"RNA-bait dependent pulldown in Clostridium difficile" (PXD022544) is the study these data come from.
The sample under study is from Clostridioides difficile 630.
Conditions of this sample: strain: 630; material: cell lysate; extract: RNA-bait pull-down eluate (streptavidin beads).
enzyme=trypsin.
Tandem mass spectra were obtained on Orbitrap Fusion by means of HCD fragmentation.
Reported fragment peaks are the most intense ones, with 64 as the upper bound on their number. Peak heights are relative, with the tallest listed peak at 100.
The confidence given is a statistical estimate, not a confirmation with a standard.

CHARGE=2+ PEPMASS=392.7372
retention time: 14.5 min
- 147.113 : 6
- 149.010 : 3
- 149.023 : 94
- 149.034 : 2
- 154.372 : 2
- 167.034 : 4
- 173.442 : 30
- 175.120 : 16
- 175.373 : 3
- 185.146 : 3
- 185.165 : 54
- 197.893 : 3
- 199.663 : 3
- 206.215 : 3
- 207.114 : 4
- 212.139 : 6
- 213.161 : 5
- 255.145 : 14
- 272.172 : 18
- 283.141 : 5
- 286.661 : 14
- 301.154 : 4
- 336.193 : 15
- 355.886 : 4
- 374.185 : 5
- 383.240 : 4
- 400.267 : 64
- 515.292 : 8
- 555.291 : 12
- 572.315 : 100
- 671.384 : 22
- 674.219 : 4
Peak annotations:
572.315,y5
400.267,y3
185.165,a2
671.384,y6
272.172,y2
175.120,y1
336.193,y6²⁺
255.145,y2-NH3
286.661,y5²⁺
555.291,y5-NH3
515.292,y4
213.161,b2
383.240,y3-NH3
First choice: LVGDKPR
Conf.: near certain, 99%
Also possible: none found
Calculated mass: 783.4603 Da | Precursor error: -0.6 ppm | Intensity explained: 65% | Bonds covered: 6 of 6 | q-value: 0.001 | Protein: Ribosome biogenesis GTPase A (CD630_12580, Q18BC0) | Protein positions: 51-57 | Species: Clostridioides difficile | Precursor neutral mass: 783.460 Da | Order not shown by the fragments: none